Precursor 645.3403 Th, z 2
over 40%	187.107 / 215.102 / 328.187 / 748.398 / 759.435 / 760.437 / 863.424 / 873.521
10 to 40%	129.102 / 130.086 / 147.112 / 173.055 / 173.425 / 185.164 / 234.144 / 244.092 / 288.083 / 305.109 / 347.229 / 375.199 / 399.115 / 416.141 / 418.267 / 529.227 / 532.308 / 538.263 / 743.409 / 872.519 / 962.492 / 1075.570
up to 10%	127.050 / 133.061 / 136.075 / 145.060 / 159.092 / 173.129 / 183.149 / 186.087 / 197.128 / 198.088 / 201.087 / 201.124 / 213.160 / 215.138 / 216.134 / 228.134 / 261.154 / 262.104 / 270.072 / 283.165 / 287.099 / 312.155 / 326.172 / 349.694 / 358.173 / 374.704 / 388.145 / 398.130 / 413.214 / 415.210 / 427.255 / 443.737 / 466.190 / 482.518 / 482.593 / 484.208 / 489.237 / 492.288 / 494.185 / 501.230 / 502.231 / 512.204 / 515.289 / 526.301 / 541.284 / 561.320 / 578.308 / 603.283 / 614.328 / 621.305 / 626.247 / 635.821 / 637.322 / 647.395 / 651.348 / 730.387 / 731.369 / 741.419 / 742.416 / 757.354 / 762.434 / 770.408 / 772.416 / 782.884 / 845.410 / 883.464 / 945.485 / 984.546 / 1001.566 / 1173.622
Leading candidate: DVLVDPIYNNK
Estimated confidence: 0.99
Close rivals: none close
PTMs: none; Elemental formula: C58H92N14O19; Monoisotopic mass: 1288.6663 Da; Error: -0.2 ppm; Intensity explained: 45%; Backbone bonds with an ion: 9 of 10; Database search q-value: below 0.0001; Protein's organism: [Clostridium] asparagiforme; Measured neutral mass: 1288.666 Da
Peak annotations:
| m/z | ion |
|---|---|
| 147.112 | y1 |
| 261.154 | y2 |
| 375.199 | y3 |
| 538.263 | y4 |
| 651.348 | y5 |
| 326.172 | y5²⁺ |
| 748.398 | y6 |
| 374.704 | y6²⁺ |
| 863.424 | y7 |
| 962.492 | y8 |
| 1075.570 | y9 |
| 215.102 | b2 |
| 328.187 | b3 |
| 427.255 | b4 |
| 129.102 | y1-H2O |
| 130.086 | y1-NH3 |
| 358.173 | y3-NH3 |
| 731.369 | y6-NH3 |
| 845.410 | y7-H2O |
| 187.107 | a2 |
| 185.164 | internal VL-CO |
| 213.160 | internal VL |
| 312.155 | internal VDP |
| 489.237 | internal DPIY |
| 136.075 | Y immonium |

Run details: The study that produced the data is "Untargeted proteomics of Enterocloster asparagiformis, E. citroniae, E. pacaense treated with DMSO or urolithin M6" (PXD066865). The sample: material: cell lysate; treatment: vehicle (DMSO); time: 4 h. Proteins were proteolysed with trypsin. The measurements were made on Orbitrap Fusion.